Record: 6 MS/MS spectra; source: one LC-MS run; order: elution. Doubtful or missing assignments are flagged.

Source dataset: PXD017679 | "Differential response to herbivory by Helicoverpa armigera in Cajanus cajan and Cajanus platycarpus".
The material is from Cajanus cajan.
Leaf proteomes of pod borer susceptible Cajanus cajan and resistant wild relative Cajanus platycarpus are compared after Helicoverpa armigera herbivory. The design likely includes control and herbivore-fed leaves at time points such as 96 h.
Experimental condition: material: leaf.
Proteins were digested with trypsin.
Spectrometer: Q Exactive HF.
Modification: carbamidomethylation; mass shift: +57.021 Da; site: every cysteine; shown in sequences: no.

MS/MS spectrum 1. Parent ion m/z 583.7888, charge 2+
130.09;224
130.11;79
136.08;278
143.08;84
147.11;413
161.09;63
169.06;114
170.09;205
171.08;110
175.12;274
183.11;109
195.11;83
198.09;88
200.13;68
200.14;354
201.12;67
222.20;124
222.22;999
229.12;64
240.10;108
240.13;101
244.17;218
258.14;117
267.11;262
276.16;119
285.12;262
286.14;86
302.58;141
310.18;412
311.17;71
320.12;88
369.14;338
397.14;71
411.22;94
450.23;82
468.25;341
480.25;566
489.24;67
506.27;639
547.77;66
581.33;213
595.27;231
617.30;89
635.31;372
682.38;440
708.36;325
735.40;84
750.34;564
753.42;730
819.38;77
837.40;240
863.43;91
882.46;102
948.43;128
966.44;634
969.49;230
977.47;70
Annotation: 147.11 y1, 276.16 y2, 480.25 y4, 595.27 y5, 708.36 y6, 837.40 y7, 966.44 y8, 547.77 y9^2+, 200.14 b2, 130.09 y1-NH3, 258.14 y2-H2O, 819.38 y7-H2O, 948.43 y8-H2O, 183.11 b2-NH3, 311.17 b3-H2O, 286.14 internal LDG, 320.12 internal DGF
Proposed peptide: AKEELDGFEK picked at isotope +1
Assignment confidence: strong
Molecular formula: C51H80N12O19; Calculated mass: 1164.5663 Da; Organism: Cajanus cajan

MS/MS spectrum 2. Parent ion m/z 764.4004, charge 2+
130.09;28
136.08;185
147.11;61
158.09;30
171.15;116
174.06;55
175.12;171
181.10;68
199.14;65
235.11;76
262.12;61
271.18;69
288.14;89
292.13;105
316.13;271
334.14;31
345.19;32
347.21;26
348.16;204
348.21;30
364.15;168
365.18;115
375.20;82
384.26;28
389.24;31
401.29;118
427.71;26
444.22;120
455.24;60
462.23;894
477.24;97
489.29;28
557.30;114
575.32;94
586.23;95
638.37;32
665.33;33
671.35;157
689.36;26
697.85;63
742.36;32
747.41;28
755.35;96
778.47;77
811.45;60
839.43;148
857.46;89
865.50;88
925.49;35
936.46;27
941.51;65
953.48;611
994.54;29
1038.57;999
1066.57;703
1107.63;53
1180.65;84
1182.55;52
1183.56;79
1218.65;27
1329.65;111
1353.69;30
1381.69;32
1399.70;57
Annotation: 147.11 y1, 365.18 y2, 462.23 y3, 575.32 y4, 689.36 y5, 857.46 y7, 1329.65 y11, 665.33 y11^2+, 199.14 b2, 557.30 b5, 671.35 b6, 839.43 b8, 953.48 b9, 477.24 b9^2+, 1066.57 b10, 1381.69 b12, 130.09 y1-NH3, 348.16 y2-NH3, 444.22 y3-H2O, 936.46 b9-NH3, 171.15 a2, 811.45 a8, 925.49 a9, 1038.57 a10, 1353.69 a12, 288.14 internal PW[+31.9898]-CO, 316.13 internal PW[+31.9898]
Proposed peptide: VVSDRNPANLPW[+31.9898]K
Assignment confidence: strong
Molecular formula: C67H106N20O21; Calculated mass: 1526.7841 Da; Precursor mass error: +1.4 ppm; Organism: Cajanus cajan

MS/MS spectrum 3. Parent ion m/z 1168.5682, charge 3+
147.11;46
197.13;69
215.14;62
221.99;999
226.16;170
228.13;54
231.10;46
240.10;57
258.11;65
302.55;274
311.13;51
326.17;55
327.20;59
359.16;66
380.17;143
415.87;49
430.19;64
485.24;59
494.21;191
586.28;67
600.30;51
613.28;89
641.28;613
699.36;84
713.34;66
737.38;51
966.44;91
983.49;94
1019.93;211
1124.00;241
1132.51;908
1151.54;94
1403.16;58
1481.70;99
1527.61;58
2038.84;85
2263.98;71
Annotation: 147.11 y1, 713.34 y6, 1527.61 y13, 2038.84 y18, 1019.93 y18^2+, 2263.98 y20, 1132.51 y20^2+, 1403.16 y25^2+, 215.14 b2, 600.30 b6, 699.36 b7, 1124.00 y20-NH3^2+, 197.13 b2-H2O, 326.17 b3-H2O, 228.13 internal AGV, 327.20 internal AGVV, 359.16 internal TEQ, 430.19 internal TEQA
Proposed peptide: ITEQAGVVLTLDPKPIEGDW[+31.9898]NGAGCHTNYSTK
Assignment confidence: very weak

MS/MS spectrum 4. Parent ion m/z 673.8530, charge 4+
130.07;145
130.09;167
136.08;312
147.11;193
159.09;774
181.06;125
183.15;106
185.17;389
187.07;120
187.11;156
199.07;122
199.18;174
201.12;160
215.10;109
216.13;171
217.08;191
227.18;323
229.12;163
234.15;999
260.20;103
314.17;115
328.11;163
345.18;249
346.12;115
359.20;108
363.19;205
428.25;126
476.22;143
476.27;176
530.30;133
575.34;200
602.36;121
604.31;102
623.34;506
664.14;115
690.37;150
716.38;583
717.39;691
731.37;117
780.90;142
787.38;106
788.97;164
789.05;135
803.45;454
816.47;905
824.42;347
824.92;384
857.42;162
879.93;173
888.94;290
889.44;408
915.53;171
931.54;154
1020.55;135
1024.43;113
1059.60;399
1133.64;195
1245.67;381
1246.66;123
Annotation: 147.11 y1, 234.15 y2, 363.19 y3, 476.27 y4, 575.34 y5, 690.37 y6, 803.45 y7, 931.54 y8, 1059.60 y10, 530.30 y10^2+, 1245.67 y12, 623.34 y12^2+, 716.38 y13^2+, 780.90 y14^2+, 824.42 y15^2+, 888.94 y16^2+, 602.36 b5, 717.39 b6, 359.20 b6^2+, 816.47 b7, 915.53 b8, 130.09 y1-NH3, 216.13 y2-H2O, 345.18 y3-H2O, 879.93 y16-H2O^2+, 187.07 internal GE, 187.11 internal VD-CO, 199.07 internal ES-H2O, 201.12 internal VE-CO, 215.10 internal VD, 217.08 internal ES, 229.12 internal VE, 314.17 internal VDV, 328.11 internal ESE-H2O, 346.12 internal ESE, 476.22 internal FNVD, 159.09 imm W, 824.92 y15^2+ isotope, 889.44 y16^2+ isotope
Proposed peptide: LKFNVDVVESEWGEGAKLDVLESK picked at isotope +1
Assignment confidence: very strong
Molecular formula: C121H191N29O40; Calculated mass: 2690.3803 Da; Organism: Cajanus cajan

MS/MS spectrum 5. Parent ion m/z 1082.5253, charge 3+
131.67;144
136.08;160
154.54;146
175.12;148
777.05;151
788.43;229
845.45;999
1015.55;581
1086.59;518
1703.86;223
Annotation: 175.12 y1, 788.43 y7, 845.45 y8, 1015.55 y10, 1086.59 y11, 1703.86 y17, 136.08 imm Y
Proposed peptide: EVDPVVYNMLHEDPGNVSYAAVGGLSDQIR picked at isotope +1
Assignment confidence: weak

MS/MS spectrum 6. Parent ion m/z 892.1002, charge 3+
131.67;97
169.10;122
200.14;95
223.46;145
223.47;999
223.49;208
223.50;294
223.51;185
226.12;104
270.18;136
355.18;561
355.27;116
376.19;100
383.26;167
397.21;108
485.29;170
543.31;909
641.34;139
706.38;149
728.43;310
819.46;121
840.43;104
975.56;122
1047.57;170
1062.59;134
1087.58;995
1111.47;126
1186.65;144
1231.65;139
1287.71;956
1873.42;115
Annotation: 543.31 y5, 706.38 y6, 819.46 y7, 1047.57 y9, 1231.65 y11
Proposed peptide: M[+15.9949]FNTEFNNIAENPSLDLYPADLK picked at isotope +2
Assignment confidence: weak